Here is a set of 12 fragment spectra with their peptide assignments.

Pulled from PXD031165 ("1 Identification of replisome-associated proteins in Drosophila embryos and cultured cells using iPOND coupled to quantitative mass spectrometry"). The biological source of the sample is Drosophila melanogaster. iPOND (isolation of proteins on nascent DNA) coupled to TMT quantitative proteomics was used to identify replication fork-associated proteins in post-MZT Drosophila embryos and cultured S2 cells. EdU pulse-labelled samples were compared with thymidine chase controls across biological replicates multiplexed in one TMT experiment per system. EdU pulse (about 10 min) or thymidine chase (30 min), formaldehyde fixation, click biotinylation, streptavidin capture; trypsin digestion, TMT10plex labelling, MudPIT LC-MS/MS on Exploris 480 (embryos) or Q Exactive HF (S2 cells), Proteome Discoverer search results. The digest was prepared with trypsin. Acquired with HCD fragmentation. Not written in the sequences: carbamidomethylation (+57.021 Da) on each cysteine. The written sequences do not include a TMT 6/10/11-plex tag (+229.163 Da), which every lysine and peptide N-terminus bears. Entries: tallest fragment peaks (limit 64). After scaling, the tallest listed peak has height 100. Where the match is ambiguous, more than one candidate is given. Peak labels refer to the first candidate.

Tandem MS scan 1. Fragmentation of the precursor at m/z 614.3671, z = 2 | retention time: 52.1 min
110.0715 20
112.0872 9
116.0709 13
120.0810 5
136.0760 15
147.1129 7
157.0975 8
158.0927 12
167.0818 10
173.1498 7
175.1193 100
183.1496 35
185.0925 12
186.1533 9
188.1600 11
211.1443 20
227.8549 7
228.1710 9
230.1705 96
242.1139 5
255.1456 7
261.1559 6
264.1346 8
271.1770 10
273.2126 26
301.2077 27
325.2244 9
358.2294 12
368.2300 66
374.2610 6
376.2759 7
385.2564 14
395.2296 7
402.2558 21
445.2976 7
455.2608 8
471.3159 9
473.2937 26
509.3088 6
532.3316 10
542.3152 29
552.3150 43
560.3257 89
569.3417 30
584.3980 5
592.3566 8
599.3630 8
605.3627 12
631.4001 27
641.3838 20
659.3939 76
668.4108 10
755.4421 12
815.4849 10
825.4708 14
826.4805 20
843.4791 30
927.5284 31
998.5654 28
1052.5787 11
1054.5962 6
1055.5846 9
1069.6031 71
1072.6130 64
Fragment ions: 112.09 imm. R-17, 157.10 int PS-28, 158.09 y(1)-17, 167.08 int PS-18, 175.12 y(1), 183.15 int PI-28, 185.09 int PS, 211.14 int PI, 230.17 intact tag, 271.18 y(2)-17, 273.21 a(1), 301.21 b(1), 368.23 y(3)-17, 374.26 a(2), 385.26 y(3), 395.23 int PSPI, 402.26 b(2), 445.30 a(3), 455.26 y(4)-17, 473.29 b(3), 532.33 a(4), 542.32 b(4)-18, 552.32 y(5)-17, 560.33 b(4), 569.34 y(5), 605.36 precursor-18^2+, 631.40 a(5), 641.38 b(5)-18, 659.39 b(5), 668.41 y(6), 755.44 y(7), 815.48 a(7), 825.47 b(7)-18, 826.48 y(8), 843.48 b(7), 927.53 y(9)
Possible sequences: {"ATASVPSPIR": "almost certain"}
Bond coverage: 7 of 9
Order not fixed by the main ion series: P6-S7, P8-I9

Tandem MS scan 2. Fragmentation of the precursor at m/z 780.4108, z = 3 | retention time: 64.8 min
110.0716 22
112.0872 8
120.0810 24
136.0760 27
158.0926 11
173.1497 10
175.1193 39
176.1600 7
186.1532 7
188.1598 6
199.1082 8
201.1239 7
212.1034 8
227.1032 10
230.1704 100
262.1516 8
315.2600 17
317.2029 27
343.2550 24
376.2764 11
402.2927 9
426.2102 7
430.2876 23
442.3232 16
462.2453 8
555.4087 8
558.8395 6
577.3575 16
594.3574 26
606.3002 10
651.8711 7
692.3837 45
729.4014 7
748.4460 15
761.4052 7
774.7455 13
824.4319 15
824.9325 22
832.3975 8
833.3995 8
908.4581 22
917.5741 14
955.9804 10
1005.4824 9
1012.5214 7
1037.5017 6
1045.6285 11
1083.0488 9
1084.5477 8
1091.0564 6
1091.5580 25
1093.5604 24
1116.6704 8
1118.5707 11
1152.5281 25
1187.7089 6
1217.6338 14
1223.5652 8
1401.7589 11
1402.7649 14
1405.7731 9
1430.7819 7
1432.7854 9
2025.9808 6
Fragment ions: 112.09 imm. R-17, 120.08 imm. F, 158.09 y(1)-17, 175.12 y(1), 201.12 int LS, 230.17 intact tag, 262.15 y(2), 317.20 b(1), 402.29 a(2), 430.29 b(2), 558.84 y(8)^2+, 577.36 b(3), 594.36 y(9)^2+, 651.87 y(10)^2+, 692.38 b(4), 761.41 b(5)-18, 774.75 precursor-17^3+, 824.43 y(13)^2+, 824.93 y(13)^2+ isotope, 908.46 b(6), 917.57 y(6), 1037.50 b(7), 1045.63 y(7), 1116.67 y(8), 1152.53 b(8), 1187.71 y(9), 1223.57 b(9)
Possible sequences: {"SLFDSEEDAAQANKLSR": "almost certain"}
Bond coverage: 12 of 16
Order not fixed by the main ion series: S5-E6, A12-L15

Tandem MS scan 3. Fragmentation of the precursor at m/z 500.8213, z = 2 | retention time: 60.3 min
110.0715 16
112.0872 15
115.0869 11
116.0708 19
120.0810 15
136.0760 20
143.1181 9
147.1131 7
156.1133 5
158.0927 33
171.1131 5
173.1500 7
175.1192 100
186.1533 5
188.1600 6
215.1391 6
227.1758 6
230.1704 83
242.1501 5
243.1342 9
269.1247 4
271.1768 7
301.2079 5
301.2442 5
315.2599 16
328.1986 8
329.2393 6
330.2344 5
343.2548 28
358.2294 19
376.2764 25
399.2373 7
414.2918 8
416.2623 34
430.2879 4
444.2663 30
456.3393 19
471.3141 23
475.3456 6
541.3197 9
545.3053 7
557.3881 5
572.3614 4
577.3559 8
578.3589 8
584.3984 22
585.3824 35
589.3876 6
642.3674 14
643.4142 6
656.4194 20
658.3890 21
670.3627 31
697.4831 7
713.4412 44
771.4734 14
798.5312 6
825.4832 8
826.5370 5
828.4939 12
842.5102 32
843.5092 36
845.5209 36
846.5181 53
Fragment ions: 112.09 imm. R-17, 158.09 y(1)-17, 175.12 y(1), 230.17 intact tag, 242.15 int AGL, 271.18 y(2)-17, 315.26 a(1), 328.20 y(3)-17, 343.25 b(1), 399.24 y(4)-17, 416.26 y(4), 456.34 b(2), 545.31 y(5), 557.39 a(3), 585.38 b(3), 656.42 b(4), 658.39 y(6), 713.44 b(5)
Possible sequences: {"IIEAGLR": "almost certain"}
Bond coverage: 6 of 6
Order not fixed by the main ion series: none

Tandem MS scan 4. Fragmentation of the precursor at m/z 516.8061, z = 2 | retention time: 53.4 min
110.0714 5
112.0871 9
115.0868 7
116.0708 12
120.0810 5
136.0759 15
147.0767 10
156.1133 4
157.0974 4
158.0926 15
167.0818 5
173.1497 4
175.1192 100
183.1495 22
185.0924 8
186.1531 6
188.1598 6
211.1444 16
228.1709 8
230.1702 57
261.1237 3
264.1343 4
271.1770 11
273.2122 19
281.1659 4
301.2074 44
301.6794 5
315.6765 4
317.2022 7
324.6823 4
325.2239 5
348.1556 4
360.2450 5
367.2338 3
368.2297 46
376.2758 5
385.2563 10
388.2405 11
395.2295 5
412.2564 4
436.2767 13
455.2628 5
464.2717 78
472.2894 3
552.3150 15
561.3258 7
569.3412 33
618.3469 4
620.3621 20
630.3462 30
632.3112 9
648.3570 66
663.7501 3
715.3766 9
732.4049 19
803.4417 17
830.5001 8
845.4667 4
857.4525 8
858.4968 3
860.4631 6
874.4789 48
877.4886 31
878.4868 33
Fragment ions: 112.09 imm. R-17, 136.08 imm. Y, 157.10 int PS-28, 158.09 y(1)-17, 167.08 int PS-18, 175.12 y(1), 183.15 int PL-28, 185.09 int PS, 211.14 int PL, 230.17 intact tag, 261.12 int YP, 271.18 y(2)-17, 273.21 a(1), 301.21 b(1), 348.16 int YPS, 368.23 y(3)-17, 385.26 y(3), 395.23 int PSPL, 436.28 a(2), 455.26 y(4)-17, 464.27 b(2), 472.29 y(4), 552.32 y(5)-17, 561.33 b(3), 569.34 y(5), 620.36 a(4), 630.35 b(4)-18, 648.36 b(4), 715.38 y(6)-17, 732.40 y(6), 830.50 a(6), 858.50 b(6)
Possible sequences: {"AYPSPLR": "almost certain"}
Bond coverage: 5 of 6
Order not fixed by the main ion series: P5-L6

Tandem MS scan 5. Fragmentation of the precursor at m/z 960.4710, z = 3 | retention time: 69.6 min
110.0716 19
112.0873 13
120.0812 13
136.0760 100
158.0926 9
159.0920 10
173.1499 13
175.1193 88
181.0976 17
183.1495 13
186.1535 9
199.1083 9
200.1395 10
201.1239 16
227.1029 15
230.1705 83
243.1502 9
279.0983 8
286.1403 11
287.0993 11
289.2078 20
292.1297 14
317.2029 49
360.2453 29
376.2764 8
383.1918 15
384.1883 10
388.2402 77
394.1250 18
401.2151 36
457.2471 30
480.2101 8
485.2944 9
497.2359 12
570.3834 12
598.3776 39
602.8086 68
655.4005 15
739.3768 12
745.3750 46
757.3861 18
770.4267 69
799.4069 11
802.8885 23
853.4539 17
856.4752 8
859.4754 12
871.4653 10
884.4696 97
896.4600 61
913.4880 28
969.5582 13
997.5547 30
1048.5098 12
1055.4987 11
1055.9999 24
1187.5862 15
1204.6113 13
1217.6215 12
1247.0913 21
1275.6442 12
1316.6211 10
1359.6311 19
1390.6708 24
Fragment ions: 112.09 imm. R-17, 136.08 imm. Y, 158.09 y(1)-17, 175.12 y(1), 199.11 int PE-28, 227.10 int PE, 230.17 intact tag, 279.10 int YD, 286.14 int LGD, 287.10 int GDN, 289.21 a(1), 292.13 int YQ, 317.20 b(1), 360.25 a(2), 383.19 int PLGD, 384.19 y(3)-17, 388.24 b(2), 394.13 int YDD, 401.22 y(3), 457.25 y(8)^2+, 485.29 b(3), 497.24 int PLGDN, 570.38 a(4), 598.38 b(4), 602.81 y(10)^2+, 655.40 b(5), 745.38 y(13)^2+, 770.43 b(6), 799.41 y(7)-17, 802.89 y(14)^2+, 856.48 a(7), 884.47 b(7), 896.46 y(8)-17, 913.49 y(8), 969.56 a(8), 997.55 b(8), 1055.50 y(18)^2+, 1056.00 y(18)^2+ isotope, 1187.59 y(10)-17, 1204.61 y(10), 1275.64 b(10), 1359.63 y(12)-17, 1390.67 b(11)
Possible sequences: {"SAPLGDNIYDDIGDYQPSATRPER": "almost certain"}
Bond coverage: 14 of 23
Order not fixed by the main ion series: Y9-D10, I12-D14, Y15-Q16, P17-R21, P22-E23

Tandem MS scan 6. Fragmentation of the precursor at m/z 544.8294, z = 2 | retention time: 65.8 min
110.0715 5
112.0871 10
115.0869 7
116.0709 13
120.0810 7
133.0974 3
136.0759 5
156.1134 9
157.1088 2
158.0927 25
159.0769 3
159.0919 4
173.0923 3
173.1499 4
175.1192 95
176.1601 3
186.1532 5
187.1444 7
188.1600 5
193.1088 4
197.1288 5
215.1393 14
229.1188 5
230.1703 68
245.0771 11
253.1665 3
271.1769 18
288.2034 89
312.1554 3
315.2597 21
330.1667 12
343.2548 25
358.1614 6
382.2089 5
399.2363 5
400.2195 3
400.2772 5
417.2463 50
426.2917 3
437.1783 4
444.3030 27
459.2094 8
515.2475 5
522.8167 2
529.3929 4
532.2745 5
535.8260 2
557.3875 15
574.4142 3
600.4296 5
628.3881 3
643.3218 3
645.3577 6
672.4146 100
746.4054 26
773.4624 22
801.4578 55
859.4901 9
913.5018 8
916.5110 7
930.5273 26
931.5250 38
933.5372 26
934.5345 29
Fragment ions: 112.09 imm. R-17, 157.11 y(1)-18, 158.09 y(1)-17, 175.12 y(1), 187.14 int TL-28, 197.13 int TL-18, 215.14 int TL, 229.12 int LD, 230.17 intact tag, 245.08 int DE, 271.18 y(2)-17, 288.20 y(2), 312.16 int TLD-18, 315.26 a(1), 330.17 int TLD, 343.25 b(1), 358.16 int LDE, 399.24 y(3)-18, 400.22 y(3)-17, 417.25 y(3), 426.29 b(2)-18, 444.30 b(2), 459.21 int TLDE, 515.25 y(4)-17, 529.39 a(3), 532.27 y(4), 535.83 precursor-18^2+, 557.39 b(3), 645.36 y(5), 672.41 b(4), 746.41 y(6), 773.46 a(5), 801.46 b(5)
Possible sequences: {"ITLDEIR": "almost certain"}
Bond coverage: 6 of 6
Order not fixed by the main ion series: none

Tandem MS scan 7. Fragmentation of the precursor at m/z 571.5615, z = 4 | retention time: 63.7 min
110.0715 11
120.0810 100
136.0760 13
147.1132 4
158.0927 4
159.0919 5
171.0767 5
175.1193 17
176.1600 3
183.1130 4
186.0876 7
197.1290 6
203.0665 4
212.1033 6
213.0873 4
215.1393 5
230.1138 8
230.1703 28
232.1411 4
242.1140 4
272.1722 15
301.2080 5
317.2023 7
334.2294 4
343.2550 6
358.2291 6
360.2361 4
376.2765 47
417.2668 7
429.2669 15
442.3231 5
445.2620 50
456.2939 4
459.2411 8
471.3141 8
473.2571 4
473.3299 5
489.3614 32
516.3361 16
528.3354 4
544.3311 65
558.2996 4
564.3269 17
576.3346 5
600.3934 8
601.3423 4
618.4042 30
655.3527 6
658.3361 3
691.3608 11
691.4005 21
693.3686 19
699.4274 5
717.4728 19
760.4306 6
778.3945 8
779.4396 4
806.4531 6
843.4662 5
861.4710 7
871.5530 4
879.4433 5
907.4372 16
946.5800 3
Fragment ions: 120.08 imm. F, 158.09 int GQ-28, 186.09 int GQ, 203.07 int SD, 212.10 int QT-18, 230.11 int QT, 230.17 intact tag, 317.20 b(1), 376.28 y(1), 417.27 a(2), 445.26 b(2), 489.36 y(2), 516.34 a(3), 544.33 b(3), 600.39 y(3)-18, 618.40 y(3), 691.40 b(4), 717.47 y(4), 861.47 b(6)-18, 946.58 y(6)
Possible sequences: {"SQVFSTASDGQTQVEIK": "almost certain"}
Bond coverage: 9 of 16
Order not fixed by the main ion series: S5-Q11, T12-Q13

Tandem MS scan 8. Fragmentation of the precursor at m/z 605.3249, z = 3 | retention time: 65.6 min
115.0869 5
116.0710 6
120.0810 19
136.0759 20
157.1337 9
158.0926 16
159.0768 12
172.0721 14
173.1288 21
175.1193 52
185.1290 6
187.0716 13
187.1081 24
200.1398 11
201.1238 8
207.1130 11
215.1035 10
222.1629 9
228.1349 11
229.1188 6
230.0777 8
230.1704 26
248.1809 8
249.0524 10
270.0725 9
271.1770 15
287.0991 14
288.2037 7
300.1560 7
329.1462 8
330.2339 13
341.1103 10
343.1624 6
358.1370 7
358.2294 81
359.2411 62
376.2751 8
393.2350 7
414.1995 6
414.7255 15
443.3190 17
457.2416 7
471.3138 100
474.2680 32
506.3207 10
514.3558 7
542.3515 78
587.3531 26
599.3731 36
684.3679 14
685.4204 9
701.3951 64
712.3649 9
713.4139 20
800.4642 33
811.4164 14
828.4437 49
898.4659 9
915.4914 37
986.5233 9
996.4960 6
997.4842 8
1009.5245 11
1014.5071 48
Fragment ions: 157.13 int IA-28, 158.09 y(1)-17, 159.08 int DA-28, 172.07 int GN, 175.12 y(1), 185.13 int IA, 187.07 int DA, 187.11 int DV-28, 200.14 int NL-28, 201.12 int LD-28, 215.10 int DV, 228.13 int NL, 229.12 int LD, 230.08 int ND, 230.17 intact tag, 271.18 y(2)-17, 287.10 int GND, 288.20 y(2), 300.16 int LDA, 329.15 int DVN, 330.23 a(1), 343.16 int NLD, 358.14 int AGND, 358.23 b(1), 359.24 y(3), 414.20 int NLDA, 443.32 a(2), 457.24 y(4)-17, 471.31 b(2), 474.27 y(4), 514.36 a(3), 542.35 b(3), 587.35 y(5), 599.37 b(4), 684.37 y(6)-17, 685.42 a(5), 701.40 y(6), 713.41 b(5), 800.46 y(7), 811.42 b(6)-17, 828.44 b(6), 898.47 y(8)-17, 915.49 y(8), 986.52 y(9), 996.50 b(8)-18, 997.48 b(8)-17, 1014.51 b(8)
Possible sequences: {"QIAGNDADVNLDALR": "almost certain"}
Bond coverage: 14 of 14
Order not fixed by the main ion series: none

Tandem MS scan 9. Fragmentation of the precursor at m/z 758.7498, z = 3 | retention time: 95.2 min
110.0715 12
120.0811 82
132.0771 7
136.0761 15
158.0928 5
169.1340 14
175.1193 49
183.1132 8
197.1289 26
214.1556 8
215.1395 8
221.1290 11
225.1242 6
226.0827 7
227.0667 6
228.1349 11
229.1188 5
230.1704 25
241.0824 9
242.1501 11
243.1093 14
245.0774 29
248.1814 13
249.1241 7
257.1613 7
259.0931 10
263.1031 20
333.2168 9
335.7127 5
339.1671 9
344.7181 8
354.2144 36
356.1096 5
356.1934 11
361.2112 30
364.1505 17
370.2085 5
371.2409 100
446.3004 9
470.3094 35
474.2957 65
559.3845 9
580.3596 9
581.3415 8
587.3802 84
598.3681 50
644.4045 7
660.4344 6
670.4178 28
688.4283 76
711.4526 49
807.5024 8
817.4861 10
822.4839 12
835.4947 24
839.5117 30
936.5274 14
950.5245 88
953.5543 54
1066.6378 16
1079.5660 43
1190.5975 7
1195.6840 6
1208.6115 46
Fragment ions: 120.08 imm. F, 158.09 y(1)-17, 169.13 int VP-28, 175.12 y(1), 197.13 int VP, 214.16 int QL-28, 215.14 int IT, 221.13 int TF-28, 227.07 int DE-18, 228.13 int LN, 230.17 intact tag, 241.08 int EE-18, 242.15 int QL, 243.11 int NQ, 245.08 int DE, 249.12 int TF, 257.16 y(2)-17, 259.09 int EE, 263.10 int FD, 333.22 a(1), 354.21 y(3)-17, 356.19 int LNQ, 361.21 b(1), 364.15 int TFD, 370.21 int QLQ, 371.24 y(3), 446.30 a(2), 470.31 y(4), 474.30 b(2), 559.38 a(3), 581.34 y(5)-17, 587.38 b(3), 598.37 y(5), 660.43 a(4), 670.42 b(4)-18, 688.43 b(4), 711.45 y(6), 807.50 a(5), 817.49 b(5)-18, 822.48 y(7)-17, 835.49 b(5), 839.51 y(7), 936.53 y(8)-17, 950.52 b(6), 953.55 y(8), 1066.64 y(9), 1079.57 b(7), 1190.60 b(8)-18, 1195.68 y(10), 1208.61 b(8)
Possible sequences: {"MLITFDEELNQLQVPVR": "almost certain"}
Bond coverage: 15 of 16
Order not fixed by the main ion series: P15-V16

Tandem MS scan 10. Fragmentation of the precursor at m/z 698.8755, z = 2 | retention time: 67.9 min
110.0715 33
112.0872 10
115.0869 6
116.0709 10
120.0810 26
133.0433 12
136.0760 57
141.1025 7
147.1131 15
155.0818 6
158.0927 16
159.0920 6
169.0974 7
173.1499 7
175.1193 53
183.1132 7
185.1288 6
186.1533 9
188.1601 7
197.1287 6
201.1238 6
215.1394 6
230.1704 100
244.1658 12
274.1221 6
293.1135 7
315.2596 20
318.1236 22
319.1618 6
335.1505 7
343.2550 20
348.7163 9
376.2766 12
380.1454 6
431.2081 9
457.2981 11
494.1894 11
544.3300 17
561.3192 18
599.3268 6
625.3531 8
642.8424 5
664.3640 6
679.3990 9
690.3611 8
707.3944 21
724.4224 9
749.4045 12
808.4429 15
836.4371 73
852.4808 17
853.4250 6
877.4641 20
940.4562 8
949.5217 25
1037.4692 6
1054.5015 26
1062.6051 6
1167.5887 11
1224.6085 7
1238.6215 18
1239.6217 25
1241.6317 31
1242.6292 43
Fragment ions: 112.09 imm. R-17, 133.04 imm. C(cam), 136.08 imm. Y, 158.09 y(1)-17, 175.12 y(1), 230.17 intact tag, 274.12 int LC, 293.11 int YE, 315.26 a(1), 318.12 y(2)-17, 335.15 y(2), 343.26 b(1), 380.15 int SYE, 431.21 y(3)-17, 457.30 b(2), 494.19 int NSYE, 544.33 b(3), 561.32 y(4), 679.40 a(4), 690.36 y(5), 707.39 b(4), 808.44 a(5), 836.44 b(5), 853.43 y(6), 940.46 y(7), 949.52 b(6), 1037.47 y(8)-17, 1054.50 y(8), 1062.61 b(7)
Possible sequences: {"INSYEILCR": "almost certain"}
Bond coverage: 8 of 8
Order not fixed by the main ion series: none

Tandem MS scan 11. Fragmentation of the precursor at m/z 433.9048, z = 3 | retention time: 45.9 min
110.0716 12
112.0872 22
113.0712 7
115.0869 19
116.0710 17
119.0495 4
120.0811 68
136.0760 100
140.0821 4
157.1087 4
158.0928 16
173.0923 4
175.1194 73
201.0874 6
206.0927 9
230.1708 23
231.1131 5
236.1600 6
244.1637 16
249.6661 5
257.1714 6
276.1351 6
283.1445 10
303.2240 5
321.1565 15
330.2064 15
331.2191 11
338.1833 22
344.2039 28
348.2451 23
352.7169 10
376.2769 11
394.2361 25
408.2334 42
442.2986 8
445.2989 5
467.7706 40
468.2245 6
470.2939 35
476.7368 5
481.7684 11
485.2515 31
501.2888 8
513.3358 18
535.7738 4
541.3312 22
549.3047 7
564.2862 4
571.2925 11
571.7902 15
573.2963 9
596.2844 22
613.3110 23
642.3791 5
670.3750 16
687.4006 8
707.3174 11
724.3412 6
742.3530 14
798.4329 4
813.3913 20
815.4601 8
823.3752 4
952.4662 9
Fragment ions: 112.09 imm. R-17, 120.08 imm. F, 136.08 imm. Y, 157.11 y(1)-18, 158.09 y(1)-17, 173.09 int AE-28, 175.12 y(1), 201.09 int AE, 230.17 intact tag, 244.16 b(2)^2+, 276.14 int QF, 303.22 a(1), 321.16 y(2)-17, 331.22 b(1), 338.18 y(2), 344.20 b(4)^2+, 408.23 b(5)^2+, 468.22 y(3)-17, 470.29 b(2)-17, 476.74 y(7)-17^2+, 481.77 b(6)^2+, 485.25 y(3), 541.33 b(3)-17, 596.28 y(4)-17, 613.31 y(4), 670.38 b(4)-17, 687.40 b(4), 724.34 y(5)-18, 742.35 y(5), 798.43 b(5)-17, 813.39 y(6), 815.46 b(5), 952.47 y(7)-17
Possible sequences: {"TRAEQFYR": "almost certain"}
Bond coverage: 7 of 7
Order not fixed by the main ion series: none

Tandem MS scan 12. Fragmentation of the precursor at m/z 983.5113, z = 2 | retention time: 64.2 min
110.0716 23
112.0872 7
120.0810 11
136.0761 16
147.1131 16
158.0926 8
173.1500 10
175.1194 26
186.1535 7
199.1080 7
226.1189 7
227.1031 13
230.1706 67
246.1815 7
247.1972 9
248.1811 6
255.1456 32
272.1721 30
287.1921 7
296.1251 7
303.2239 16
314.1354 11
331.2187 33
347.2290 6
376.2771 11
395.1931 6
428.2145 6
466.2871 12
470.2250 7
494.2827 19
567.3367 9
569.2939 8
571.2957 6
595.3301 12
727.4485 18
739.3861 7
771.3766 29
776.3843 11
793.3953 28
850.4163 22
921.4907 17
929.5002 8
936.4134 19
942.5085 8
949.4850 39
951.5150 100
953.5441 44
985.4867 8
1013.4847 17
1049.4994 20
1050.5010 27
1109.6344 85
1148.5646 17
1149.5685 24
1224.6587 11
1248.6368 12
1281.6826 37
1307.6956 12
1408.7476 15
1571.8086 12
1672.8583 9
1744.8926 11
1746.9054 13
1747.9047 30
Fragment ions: 112.09 imm. R-17, 136.08 imm. Y, 158.09 y(1)-17, 175.12 y(1), 230.17 intact tag, 255.15 y(2)-17, 272.17 y(2), 296.13 int PES-18, 303.22 a(1), 314.14 int PES, 331.22 b(1), 466.29 a(2), 470.23 int PESVG, 494.28 b(2), 567.34 a(3), 569.29 int PESVGV, 595.33 b(3), 727.45 y(7), 793.40 b(5)-64, 850.42 b(6)-64, 949.49 b(7)-64, 951.52 precursor-64^2+, 953.54 y(9), 985.49 a(7), 1013.48 b(7), 1109.63 y(11), 1224.66 y(12), 1307.70 y(13)-64, 1408.75 y(14)-64, 1571.81 y(15)-64
Possible sequences: {"TYTM(ox)DGVPESVGVIPR": "almost certain"}
Bond coverage: 9 of 15
Order not fixed by the main ion series: G6-V7, P8-E9, S10-I14